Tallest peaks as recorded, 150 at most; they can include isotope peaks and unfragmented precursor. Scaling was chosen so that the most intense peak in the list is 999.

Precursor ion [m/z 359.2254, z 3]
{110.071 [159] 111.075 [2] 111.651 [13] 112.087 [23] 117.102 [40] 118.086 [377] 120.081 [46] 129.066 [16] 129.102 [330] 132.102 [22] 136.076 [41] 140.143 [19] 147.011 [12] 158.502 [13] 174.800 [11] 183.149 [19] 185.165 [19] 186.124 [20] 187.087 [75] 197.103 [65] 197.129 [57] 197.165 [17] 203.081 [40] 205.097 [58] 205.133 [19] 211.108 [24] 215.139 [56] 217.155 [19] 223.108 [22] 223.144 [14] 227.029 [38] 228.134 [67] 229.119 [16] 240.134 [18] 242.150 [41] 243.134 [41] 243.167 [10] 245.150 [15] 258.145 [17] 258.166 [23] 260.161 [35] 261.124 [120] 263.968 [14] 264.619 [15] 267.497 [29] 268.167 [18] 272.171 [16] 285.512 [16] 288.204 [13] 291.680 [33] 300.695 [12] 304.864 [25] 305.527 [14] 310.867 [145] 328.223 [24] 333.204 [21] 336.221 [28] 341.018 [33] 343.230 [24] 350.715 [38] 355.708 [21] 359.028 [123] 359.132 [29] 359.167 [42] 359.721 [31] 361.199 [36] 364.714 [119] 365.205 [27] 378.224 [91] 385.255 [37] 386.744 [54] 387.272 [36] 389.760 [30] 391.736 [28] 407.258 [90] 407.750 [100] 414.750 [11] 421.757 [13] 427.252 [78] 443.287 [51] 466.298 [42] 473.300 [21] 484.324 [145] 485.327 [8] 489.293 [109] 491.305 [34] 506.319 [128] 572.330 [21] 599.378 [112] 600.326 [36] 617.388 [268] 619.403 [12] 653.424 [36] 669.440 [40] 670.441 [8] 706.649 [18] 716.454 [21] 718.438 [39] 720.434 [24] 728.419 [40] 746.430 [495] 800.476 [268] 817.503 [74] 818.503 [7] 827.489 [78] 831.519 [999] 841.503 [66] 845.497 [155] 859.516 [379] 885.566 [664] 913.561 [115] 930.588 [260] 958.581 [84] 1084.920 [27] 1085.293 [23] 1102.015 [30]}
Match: GRFKKEIVV
Chance of being right: 0.99
PTMs: none; Theoretical neutral mass: 1074.6550 Da; Mass error: -0.6 ppm; Cleavages seen: 6 of 8; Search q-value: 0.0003; Precursor neutral mass: 1074.654 Da; Residues whose order the peaks leave open: G1-F3
Assigned peaks:
Imm-R-NH3 112.09
y1 118.09
Imm-F 120.08
b2-NH3 197.10
y2 217.16
b4++ 245.15
a3 333.20
b3 361.20
b6-H2O++ 364.71
b6-NH3++ 365.21
b4 489.29
b5-H2O 599.38
b5 617.39
a6 718.44
b6-H2O 728.42
b6 746.43
a7 831.52
b7-H2O 841.50
b7 859.52
a8 930.59
b8 958.58

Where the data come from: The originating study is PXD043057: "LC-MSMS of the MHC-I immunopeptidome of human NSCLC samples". Derived from Homo sapiens. Experimental condition: material: lung tumor tissue; clinical group: non-small cell lung carcinoma; extract: MHC class I immunoprecipitation (W6/32), eluted peptides. The peptides were measured without protease digestion. Recorded on orbitrap.